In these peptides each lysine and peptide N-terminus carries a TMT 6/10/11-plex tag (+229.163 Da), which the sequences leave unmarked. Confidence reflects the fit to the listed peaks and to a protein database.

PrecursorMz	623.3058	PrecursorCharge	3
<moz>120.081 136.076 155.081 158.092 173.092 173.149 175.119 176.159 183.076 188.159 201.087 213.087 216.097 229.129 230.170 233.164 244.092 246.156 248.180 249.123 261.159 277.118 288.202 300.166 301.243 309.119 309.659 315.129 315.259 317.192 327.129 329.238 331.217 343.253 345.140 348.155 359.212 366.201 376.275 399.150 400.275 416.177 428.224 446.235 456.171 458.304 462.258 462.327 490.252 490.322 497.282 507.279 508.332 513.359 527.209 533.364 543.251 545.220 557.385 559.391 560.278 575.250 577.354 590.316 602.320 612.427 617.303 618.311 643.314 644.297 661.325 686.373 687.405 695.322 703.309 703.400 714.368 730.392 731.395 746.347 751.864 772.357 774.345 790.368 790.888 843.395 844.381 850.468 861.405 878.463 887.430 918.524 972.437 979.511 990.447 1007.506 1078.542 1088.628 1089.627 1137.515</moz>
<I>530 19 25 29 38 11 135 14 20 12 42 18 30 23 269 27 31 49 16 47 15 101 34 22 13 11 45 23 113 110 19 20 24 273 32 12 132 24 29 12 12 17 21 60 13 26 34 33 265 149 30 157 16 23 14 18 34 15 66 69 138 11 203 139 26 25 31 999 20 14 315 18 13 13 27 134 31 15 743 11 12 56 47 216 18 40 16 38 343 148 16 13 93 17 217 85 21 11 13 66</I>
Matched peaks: 175.119 y1, 246.156 y2, 317.192 y3, 446.235 y4, 560.278 y5, 661.325 y6, 790.368 y7, 861.405 y8, 990.447 y9, 1137.515 y10, 359.212 b1, 490.252 b2, 618.311 b3, 731.395 b4, 878.463 b5, 1007.506 b6, 1078.542 b7, 158.092 y1-NH3, 229.129 y2-NH3, 300.166 y3-NH3, 428.224 y4-H2O, 543.251 y5-NH3, 643.314 y6-H2O, 644.297 y6-NH3, 772.357 y7-H2O, 843.395 y8-H2O, 844.381 y8-NH3, 972.437 y9-H2O, 746.347 y13-H2O++, 714.368 b4-NH3, 331.217 a1, 462.258 a2, 590.316 a3, 703.400 a4, 850.468 a5, 979.511 a6, 617.303 parent-H2O+++, 173.092 int. EA-CO, 183.076 int. EA-H2O, 201.087 int. EA, 216.097 int. TN, 233.164 int. LF-CO, 244.092 int. NE, 249.123 int. FE-CO, 261.159 int. LF, 277.118 int. FE, 315.129 int. NEA, 327.129 int. ETN-H2O, 345.140 int. ETN, 348.155 int. FEA, 416.177 int. AETN, 120.081 Imm-F, 230.170 tag ion
Best match: EMQLFEAETNEAAR [0.99]
Mods: only the fixed ones
Elemental formula: C76[13C]4H127N20[15N]O28S
Theoretical neutral mass: 1866.8985 Da
Mass error: -1.5 ppm
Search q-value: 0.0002
Observed mass: 1866.896 Da

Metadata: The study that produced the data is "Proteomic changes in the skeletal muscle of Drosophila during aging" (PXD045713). Sample: Drosophila melanogaster. Sample details: run type: fraction series; strain: w1118; material: thorax (skeletal muscle), male; mixed conditions: age 1 week and 8 weeks; fraction: 5. Protease used: trypsin. Recorded with HCD fragmentation (instrument: Orbitrap Fusion).